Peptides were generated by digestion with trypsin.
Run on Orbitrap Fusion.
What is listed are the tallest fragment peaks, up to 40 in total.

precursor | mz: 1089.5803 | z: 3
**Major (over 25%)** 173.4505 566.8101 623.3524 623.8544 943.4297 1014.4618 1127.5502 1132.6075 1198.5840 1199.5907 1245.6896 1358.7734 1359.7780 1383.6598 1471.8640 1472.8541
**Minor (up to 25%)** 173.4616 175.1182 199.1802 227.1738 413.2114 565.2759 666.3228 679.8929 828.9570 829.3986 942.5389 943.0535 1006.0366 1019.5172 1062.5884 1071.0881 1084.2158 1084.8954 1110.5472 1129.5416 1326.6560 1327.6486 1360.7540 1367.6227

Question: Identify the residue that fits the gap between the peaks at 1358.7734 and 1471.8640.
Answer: The interval measures 113.0906 and matches leucine or isoleucine (L/I), residue mass 113.0841.

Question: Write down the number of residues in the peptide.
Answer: 30 residues.

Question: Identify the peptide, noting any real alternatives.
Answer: ILGIDQQHNLIIIGAGNLGQAIANYTNFER (confidence 0.99)

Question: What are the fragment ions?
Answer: {"175.1182": "y1+", "565.2759": "y4+", "666.3228": "y5+", "829.3986": "y6+", "943.4297": "y7+", "1014.4618": "y8+", "1127.5502": "y9+", "1198.5840": "y10+", "1326.6560": "y11+", "1383.6598": "y12+", "227.1738": "b2+", "1019.5172": "b9+", "1132.6075": "b10+", "566.8101": "b10++", "1245.6896": "b11+", "623.3524": "b11++", "1358.7734": "b12+", "679.8929": "b12++", "1471.8640": "b13+", "942.5389": "b18++", "199.1802": "a2+", "413.2114": "int(NLGQ)", "623.8544": "b11++ isotope", "1199.5907": "y10+ isotope", "1327.6486": "y11+ isotope", "1359.7780": "b12+ isotope"}

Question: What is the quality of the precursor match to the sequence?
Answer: Using the theoretical m/z of 1089.5809, one obtains an error of -0.5 ppm.

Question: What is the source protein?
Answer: Redox-sensing transcriptional repressor Rex (rex, A0A3E2VFI0, Enterocloster citroniae), residues 77 to 106; number of other genes with the same peptide: 1.

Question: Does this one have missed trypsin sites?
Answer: No.

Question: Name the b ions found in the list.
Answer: b2, b9, b10, b11, b12, b13 and b18.